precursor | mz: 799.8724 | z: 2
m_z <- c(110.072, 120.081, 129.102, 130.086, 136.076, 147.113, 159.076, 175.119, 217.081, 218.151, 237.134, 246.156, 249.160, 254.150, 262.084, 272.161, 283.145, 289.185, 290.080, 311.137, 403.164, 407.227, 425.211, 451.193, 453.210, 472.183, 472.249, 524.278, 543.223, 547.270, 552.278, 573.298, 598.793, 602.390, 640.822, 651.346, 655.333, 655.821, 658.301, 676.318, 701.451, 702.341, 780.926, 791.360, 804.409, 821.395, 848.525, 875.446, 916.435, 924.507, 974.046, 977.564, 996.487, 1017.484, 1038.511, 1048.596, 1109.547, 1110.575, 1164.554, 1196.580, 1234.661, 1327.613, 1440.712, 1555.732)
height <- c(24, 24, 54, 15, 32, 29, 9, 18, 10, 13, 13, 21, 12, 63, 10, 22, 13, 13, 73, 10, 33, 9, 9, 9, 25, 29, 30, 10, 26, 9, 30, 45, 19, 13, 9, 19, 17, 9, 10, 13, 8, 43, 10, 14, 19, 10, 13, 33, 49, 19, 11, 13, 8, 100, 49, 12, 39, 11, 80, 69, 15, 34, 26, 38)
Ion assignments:
* 147.11 = y1 +K
* 218.15 = y2 +A
* 289.19 = y3 +A
* 547.27 = y5 +EE
* 676.32 = y6 +E
* 804.41 = y7 +K
* 875.45 = y8 +A
* 1038.51 = y9 +Y
* 1109.55 = y10 +A
* 1196.58 = y11 +S
* 598.79 = y11++
* 655.33 = y12++ +L
* 1440.71 = y13 +M
* 290.08 = b2 +[Carbamyl]-DM
* 403.16 = b3 +L
* 129.10 = y1-H2O
* 130.09 = y1-NH3
* 272.16 = y3-NH3
* 658.30 = y6-H2O
* 472.18 = b4-H2O
* 543.22 = b5-H2O
* 453.21 = b8-H2O++
* 262.08 = a2
* 791.36 = p-NH3++
* 159.08 = internal-SA
* 136.08 = imm(Y)
Top candidate: [Carbamyl]-DMLSAYAKEEEAAK
Estimated probability: 0.85
Chemical formula: C67H107N17O26S; Intensity explained: 44%; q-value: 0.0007; From protein: Ribosomal protein L19 (NEMVEDRAFT_v1g248539, A7T1P0); Species: Nematostella vectensis; Order not fixed by the main ion series: none

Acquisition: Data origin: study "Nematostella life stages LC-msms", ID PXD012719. The origin of the sample is Nematostella vectensis. The protease here was trypsin. Instrument: Q Exactive. Note that fragments of known charge are reported as if singly charged.